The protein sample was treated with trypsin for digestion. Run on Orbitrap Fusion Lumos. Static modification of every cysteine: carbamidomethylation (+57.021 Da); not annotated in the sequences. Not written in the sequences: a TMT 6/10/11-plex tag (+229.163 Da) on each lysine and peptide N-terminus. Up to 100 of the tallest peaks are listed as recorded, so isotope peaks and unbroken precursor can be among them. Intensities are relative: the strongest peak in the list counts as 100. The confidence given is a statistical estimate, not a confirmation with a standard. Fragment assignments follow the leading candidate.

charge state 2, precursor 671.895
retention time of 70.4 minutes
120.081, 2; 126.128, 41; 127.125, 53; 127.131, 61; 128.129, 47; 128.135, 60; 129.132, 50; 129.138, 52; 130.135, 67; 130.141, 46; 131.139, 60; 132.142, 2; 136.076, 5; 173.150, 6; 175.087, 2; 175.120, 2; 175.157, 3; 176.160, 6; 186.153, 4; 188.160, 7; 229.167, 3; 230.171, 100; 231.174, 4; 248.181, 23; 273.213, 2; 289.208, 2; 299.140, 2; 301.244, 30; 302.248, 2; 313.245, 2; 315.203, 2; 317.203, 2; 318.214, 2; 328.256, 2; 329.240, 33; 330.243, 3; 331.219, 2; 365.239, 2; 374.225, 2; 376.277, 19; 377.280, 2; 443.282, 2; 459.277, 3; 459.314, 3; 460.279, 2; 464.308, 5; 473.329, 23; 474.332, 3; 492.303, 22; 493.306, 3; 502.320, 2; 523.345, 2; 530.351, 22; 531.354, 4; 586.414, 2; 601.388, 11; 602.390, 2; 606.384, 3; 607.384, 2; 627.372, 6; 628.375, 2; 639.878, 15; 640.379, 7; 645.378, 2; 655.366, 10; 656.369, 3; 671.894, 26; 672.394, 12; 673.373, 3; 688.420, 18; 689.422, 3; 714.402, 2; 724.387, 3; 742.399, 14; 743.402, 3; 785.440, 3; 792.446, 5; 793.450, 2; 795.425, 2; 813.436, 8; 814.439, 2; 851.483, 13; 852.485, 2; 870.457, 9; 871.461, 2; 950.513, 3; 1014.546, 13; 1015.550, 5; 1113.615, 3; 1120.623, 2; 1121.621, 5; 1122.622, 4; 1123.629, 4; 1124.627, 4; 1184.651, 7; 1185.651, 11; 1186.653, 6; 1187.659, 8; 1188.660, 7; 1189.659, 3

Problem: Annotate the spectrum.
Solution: 376.28 is y1, 473.33 is y2, 530.35 is y3, 601.39 is y4, 688.42 is y5, 851.48 is y6, 1014.55 is y7, 329.24 is b1, 492.30 is b2, 655.37 is b3, 742.40 is b4, 813.44 is b5, 870.46 is b6, 724.39 is b4-H2O, 795.43 is b5-H2O, 301.24 is a1, 464.31 is a2, 627.37 is a3, 714.40 is a4, 785.44 is a5, 671.89 is p++, 136.08 is immonium Y, 230.17 is cleaved tag, 126.13 is reporter, 127.13 is reporter, 127.13 is reporter, 128.13 is reporter, 128.14 is reporter, 129.13 is reporter, 129.14 is reporter, 130.14 is reporter, 130.14 is reporter, 131.14 is reporter, 132.14 is reporter isotope, 231.17 is cleaved tag isotope, 302.25 is a1 isotope, 330.24 is b1 isotope, 377.28 is y1 isotope, 474.33 is y2 isotope, 493.31 is b2 isotope, 531.35 is y3 isotope, 602.39 is y4 isotope, 628.38 is a3 isotope, 656.37 is b3 isotope, 672.39 is p++ isotope, 689.42 is y5 isotope, 743.40 is b4 isotope, 814.44 is b5 isotope, 852.49 is y6 isotope, 871.46 is b6 isotope, 1015.55 is y7 isotope

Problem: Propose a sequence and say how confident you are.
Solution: VYYSAGPK
Assignment confidence: 0.99
Lower-ranked matches: none in contention

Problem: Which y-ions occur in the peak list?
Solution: y1, y2, y3, y4, y5, y6 and y7.

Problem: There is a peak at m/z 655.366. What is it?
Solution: The peak at m/z 655.366 is b3: the first 3 residues (VYY), charge 1+.

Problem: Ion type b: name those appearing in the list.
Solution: b1, b2, b3, b4, b5 and b6.

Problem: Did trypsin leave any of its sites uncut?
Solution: No.